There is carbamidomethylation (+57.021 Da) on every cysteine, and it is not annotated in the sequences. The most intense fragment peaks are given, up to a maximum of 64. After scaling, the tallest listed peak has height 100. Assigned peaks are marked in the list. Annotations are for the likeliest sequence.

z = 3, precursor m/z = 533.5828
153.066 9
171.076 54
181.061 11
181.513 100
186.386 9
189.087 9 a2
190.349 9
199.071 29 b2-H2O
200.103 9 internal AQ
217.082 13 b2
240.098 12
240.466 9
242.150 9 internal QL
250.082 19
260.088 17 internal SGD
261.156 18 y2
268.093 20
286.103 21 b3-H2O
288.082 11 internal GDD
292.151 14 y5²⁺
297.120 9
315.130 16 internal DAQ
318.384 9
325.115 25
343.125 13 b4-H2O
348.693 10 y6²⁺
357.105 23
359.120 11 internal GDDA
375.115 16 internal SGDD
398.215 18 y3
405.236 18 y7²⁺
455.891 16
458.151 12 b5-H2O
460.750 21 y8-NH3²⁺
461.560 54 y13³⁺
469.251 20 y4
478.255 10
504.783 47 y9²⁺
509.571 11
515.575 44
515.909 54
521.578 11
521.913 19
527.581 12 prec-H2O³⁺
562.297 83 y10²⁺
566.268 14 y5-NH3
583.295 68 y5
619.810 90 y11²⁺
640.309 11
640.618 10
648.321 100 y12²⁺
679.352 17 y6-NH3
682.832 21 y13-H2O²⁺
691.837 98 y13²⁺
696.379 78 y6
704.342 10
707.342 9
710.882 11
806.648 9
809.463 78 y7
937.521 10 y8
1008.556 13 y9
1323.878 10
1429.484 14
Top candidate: ESSGDDAQLLNAHNK
Posterior probability: 99%
Elemental formula: C64H103N21O27
Precursor mass error: -4.2 ppm
Matched intensity: 66%
Protein: Intraflagellar transport protein 121 (CHLRE_11g475000v5, A8JFR3)
Residues: 780-794
Organism: Chlamydomonas reinhardtii
Observed mass: 1597.727 Da
Stretches of unproven order: E1-S2, N14-K15

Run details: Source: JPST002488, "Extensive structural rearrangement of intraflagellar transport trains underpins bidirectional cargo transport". The sample comes from Chlamydomonas reinhardtii. Recorded for this sample: strain: CC-4422 (dhc1b-3, mt+); genotype: dhc1b-3 temperature-sensitive dynein-2 heavy chain mutant; material: cilia; treatment: 34 °C for 10 hours, in situ DSSO cross-linking; medium: Tris-acetate-phosphate (TAP); extract: DSSO cross-linked peptides, size exclusion chromatography fraction; fraction: SEC A2. Enzyme: trypsin. MS/MS acquired on Orbitrap Eclipse.